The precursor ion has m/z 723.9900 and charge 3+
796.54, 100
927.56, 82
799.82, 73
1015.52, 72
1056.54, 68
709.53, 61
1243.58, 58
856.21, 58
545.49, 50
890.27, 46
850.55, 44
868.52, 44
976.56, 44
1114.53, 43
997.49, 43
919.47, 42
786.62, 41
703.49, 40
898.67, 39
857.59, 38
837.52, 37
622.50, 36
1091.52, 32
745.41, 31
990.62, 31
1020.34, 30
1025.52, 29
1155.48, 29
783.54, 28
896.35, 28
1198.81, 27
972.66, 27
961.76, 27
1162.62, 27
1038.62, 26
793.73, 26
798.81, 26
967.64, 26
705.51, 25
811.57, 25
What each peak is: y7 at 709.53, y8 at 796.54, y9 at 927.56, y10 at 1056.54, y18++ at 976.56, b8 at 868.52, b9 at 1015.52, b10 at 1114.53, b11 at 1243.58, y10-H2O at 1038.62, y18-H2O++ at 967.64, b9-H2O at 997.49, y6 or b11++ at 622.50
Peptide: SMSSMKESFVEMSSTSVMGK (good)
Modifications: none
Elemental formula: C88H148N22O33S4
Precursor mass error: +0.9 ppm
Bond coverage: 7 of 19
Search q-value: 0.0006
Taxon: Pogona vitticeps
Residues the ladder does not order: S1-M2, S3-S8, S14-K20

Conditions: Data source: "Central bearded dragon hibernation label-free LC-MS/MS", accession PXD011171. Sampled organism(s): Pogona vitticeps. Proteins were digested with trypsin. The data come from Orbitrap Fusion Lumos. Fragment tolerance: 0.5 m/z.